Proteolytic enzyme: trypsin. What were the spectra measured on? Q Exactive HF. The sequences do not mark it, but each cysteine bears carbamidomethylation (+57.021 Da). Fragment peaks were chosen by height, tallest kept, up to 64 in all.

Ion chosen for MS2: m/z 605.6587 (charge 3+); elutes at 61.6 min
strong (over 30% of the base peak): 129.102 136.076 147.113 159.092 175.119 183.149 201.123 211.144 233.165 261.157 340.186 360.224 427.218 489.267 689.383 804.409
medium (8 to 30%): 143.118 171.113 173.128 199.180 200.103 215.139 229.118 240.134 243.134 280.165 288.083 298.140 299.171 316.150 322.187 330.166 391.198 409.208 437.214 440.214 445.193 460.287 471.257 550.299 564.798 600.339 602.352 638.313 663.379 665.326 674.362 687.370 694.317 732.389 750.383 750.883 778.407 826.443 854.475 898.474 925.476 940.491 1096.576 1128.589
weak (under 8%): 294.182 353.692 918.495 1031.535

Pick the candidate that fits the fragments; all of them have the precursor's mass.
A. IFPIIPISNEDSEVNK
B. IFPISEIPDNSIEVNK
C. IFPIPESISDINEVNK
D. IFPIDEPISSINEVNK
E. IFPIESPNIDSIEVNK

(E)
Looking at matched b and y ions, we get 4 for A, 9 for B, 5 for C, 4 for D and 13 for E.

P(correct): 0.99
Fragment ions:
| m/z | ion |
|---|---|
| 129.10 | y_1-H2O+ |
| 147.11 | y_1+ |
| 233.17 | a_2+ |
| 261.16 | b_2+ |
| 298.14 | IDS-H2O internal |
| 316.15 | IDS internal |
| 330.17 | IES internal |
| 340.19 | PIE internal |
| 360.22 | y_3+ |
| 427.22 | PIES internal |
| 440.21 | PNID internal |
| 445.19 | DSIE internal |
| 471.26 | y_4-H2O+ |
| 489.27 | y_4+ |
| 564.80 | y_10++ |
| 600.34 | b_5+ |
| 602.35 | y_5+ |
| 638.31 | PIESPN internal |
| 687.37 | b_6+ |
| 689.38 | y_6+ |
| 804.41 | y_7+ |
| 898.47 | b_8+ |
| 1031.54 | y_9+ |
| 1128.59 | y_10+ |